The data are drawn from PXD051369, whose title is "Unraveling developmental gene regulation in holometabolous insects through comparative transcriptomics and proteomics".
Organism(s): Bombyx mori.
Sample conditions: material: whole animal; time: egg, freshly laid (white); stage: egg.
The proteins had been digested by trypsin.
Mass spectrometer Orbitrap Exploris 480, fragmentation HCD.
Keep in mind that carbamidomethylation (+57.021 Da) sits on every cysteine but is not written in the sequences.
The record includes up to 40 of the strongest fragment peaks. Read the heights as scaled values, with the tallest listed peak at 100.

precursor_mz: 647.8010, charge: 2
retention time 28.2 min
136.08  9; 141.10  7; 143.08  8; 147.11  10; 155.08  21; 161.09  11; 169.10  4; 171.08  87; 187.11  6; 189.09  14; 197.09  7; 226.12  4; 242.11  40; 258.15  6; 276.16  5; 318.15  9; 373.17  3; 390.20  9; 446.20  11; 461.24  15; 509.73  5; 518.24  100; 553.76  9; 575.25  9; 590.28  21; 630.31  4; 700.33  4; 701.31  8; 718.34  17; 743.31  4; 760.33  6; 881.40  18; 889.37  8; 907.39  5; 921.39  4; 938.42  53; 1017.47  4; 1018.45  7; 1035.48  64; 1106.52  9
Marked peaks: 136.08 imm(Y), 141.10 int. AP-28, 147.11 y1, 155.08 int. PG, 161.09 a2, 169.10 int. AP, 171.08 b2-18, 189.09 b2, 226.12 int. APG, 242.11 b3-18, 258.15 y2-18, 276.16 y2, 318.15 int. PGY, 373.17 y3-17, 390.20 y3, 446.20 int. PGYQ, 461.24 y4, 509.73 y9-17(2+), 518.24 y9(2+), 553.76 y10(2+), 575.25 int. PGYQE, 590.28 y5, 700.33 y6-18, 701.31 y6-17, 718.34 y6, 881.40 y7, 921.39 y8-17, 938.42 y8, 1017.47 y9-18, 1018.45 y9-17, 1035.48 y9, 1106.52 y10
Candidates:
1. STAPGYQEANEK (confidence 99%)
Chemical formula: C54H83N15O22; Theoretical neutral mass: 1293.5837 Da; Error: +2.9 ppm; Bonds covered: 10 of 11; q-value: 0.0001; Organism: Bombyx mori; Precursor neutral mass: 1293.587 Da